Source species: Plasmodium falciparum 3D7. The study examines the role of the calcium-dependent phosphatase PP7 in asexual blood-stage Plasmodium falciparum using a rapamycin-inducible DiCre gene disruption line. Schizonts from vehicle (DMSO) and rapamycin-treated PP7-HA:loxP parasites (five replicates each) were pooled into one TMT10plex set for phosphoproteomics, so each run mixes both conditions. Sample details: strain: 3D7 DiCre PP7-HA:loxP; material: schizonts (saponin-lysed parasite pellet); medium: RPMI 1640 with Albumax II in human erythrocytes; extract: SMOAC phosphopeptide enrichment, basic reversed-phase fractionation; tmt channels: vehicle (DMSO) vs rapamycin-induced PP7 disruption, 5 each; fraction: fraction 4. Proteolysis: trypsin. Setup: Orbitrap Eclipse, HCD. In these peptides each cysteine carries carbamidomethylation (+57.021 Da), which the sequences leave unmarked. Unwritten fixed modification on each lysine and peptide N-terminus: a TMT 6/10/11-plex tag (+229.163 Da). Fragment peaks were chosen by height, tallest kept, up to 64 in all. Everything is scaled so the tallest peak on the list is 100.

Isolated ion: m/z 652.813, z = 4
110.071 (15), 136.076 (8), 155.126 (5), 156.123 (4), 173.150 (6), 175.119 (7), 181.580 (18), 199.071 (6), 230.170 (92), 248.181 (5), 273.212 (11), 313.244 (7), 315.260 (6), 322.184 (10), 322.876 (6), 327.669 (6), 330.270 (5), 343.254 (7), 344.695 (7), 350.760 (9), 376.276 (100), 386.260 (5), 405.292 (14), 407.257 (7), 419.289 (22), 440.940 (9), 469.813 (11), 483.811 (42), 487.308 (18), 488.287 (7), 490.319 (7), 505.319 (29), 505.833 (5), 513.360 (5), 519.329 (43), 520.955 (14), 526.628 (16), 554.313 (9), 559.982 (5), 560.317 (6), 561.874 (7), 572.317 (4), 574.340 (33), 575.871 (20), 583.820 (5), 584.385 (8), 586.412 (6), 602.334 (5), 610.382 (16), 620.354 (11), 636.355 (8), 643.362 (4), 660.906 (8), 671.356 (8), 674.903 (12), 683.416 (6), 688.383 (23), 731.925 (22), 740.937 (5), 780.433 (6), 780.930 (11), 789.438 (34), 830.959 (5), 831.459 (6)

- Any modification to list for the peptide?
  Yes. The peptide carries the following: phosphorylation on S7, oxidation on M11 and phosphorylation on S13.

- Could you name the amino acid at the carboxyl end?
  K, that is, lysine.

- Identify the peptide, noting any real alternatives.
  IKHEAIS[+79.9663]ENDM[+15.9949]NS[+79.9663]EK
Conf.: very strong, 99%

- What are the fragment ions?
  y1 at 376.276, y2 at 505.319, b1 at 343.254, b2(2+) at 350.760, b3(2+) at 419.289, b4(2+) at 483.811, b4(3+) at 322.876, b5(2+) at 519.329, b6(2+) at 575.871, y2-18 at 487.308, y2-17 at 488.287, y3-98 at 574.340, y4-98 at 688.383, y4-98(2+) at 344.695, b7-98(2+) at 610.382, b8-98(2+) at 674.903, b9-98(2+) at 731.925, b10-98(2+) at 789.438, a1 at 315.260, imm. H at 110.071, tag ion at 230.170

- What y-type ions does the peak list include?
  y1 and y2.

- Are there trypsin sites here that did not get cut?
  1 left uncut: after K2.